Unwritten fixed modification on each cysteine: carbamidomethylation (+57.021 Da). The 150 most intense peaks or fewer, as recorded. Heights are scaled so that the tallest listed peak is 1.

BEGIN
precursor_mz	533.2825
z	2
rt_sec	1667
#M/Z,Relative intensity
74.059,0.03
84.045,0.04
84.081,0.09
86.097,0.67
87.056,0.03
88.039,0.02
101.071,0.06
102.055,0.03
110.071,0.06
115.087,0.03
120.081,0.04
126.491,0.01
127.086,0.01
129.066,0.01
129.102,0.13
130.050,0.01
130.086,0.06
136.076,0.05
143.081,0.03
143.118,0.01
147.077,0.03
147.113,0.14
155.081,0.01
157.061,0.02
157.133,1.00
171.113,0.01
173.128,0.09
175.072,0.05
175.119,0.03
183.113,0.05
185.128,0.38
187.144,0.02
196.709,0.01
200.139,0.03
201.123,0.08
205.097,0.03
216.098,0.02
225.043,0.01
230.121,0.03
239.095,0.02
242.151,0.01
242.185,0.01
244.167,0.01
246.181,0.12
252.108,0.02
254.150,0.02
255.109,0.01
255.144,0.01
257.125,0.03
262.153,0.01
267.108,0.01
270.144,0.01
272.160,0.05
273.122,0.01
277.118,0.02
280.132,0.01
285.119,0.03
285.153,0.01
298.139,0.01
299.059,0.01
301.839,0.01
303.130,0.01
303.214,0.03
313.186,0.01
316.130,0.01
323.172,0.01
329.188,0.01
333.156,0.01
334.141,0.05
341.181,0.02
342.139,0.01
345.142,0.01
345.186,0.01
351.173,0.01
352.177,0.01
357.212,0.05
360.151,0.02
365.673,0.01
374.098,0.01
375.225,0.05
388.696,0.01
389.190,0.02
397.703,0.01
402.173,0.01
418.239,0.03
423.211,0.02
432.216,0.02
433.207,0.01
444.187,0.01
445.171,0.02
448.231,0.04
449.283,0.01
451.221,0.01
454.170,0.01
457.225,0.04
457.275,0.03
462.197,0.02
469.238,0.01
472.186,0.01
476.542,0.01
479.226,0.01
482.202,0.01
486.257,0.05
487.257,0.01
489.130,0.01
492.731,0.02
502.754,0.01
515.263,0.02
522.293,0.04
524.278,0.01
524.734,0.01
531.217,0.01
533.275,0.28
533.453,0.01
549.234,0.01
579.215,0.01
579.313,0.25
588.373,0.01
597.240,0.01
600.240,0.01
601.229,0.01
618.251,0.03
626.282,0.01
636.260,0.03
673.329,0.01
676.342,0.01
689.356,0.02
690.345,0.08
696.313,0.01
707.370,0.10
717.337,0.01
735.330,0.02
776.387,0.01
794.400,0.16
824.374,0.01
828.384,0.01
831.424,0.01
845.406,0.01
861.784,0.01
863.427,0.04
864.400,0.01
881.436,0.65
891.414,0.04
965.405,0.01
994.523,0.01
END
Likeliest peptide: ALSSQGFEVK [99%]
Formula: C47H76N12O16; Calculated mass: 1064.5502 Da; Precursor error: +0.2 ppm; Cleavages seen: 9 of 9; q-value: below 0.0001; Order not shown by the fragments: none
Ion assignments: 84.045: immonium E-H2O, 84.081: immonium K-NH3, 86.097: immonium L/I, 101.071: immonium Q, 102.055: immonium E, 120.081: immonium F, 129.102: y1-H2O, 130.086: y1-NH3, 147.077: internal-SS-CO, 147.113: y1, 157.061: internal-SS-H2O, 157.133: a2, 173.128: internal-LS-CO, 175.072: internal-SS, 183.113: internal-LS-H2O, 185.128: b2, 201.123: internal-LS, 205.097: internal-GF, 216.098: internal-SQ, 244.167: a3, 246.181: y2, 254.150: b3-H2O, 272.160: b3, 277.118: internal-FE, 285.119: internal-SSQ-H2O, 303.130: internal-SSQ, 316.130: internal-GFE-H2O, 333.156: internal-QGF, 334.141: internal-GFE, 341.181: b4-H2O, 345.186: y6-H2O²⁺, 357.212: y3-H2O, 360.151: internal-SSQG, 375.225: y3, 388.696: y7-H2O²⁺, 389.190: y7-NH3²⁺, 397.703: y7²⁺, 432.216: y8-H2O²⁺, 433.207: internal-GFEV, 462.197: internal-QGFE, 469.238: b5-H2O, 522.293: y4, 524.278: prec-H2O²⁺, 579.313: y5, 673.329: b7-H2O, 689.356: y6-H2O, 690.345: y6-NH3, 707.370: y6, 776.387: y7-H2O, 794.400: y7, 863.427: y8-H2O, 881.436: y8, 994.523: y9

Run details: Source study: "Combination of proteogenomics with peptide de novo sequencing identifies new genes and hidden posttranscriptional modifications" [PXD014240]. Sample species: Sordaria macrospora. Experimental condition: strain: R19027 (wild type); genotype: wild type; genome: PRJNA391581; material: mycelium; time: 7 days; medium: BMM liquid medium; method: trypsin digestion, pH 8. The digest was prepared with trypsin.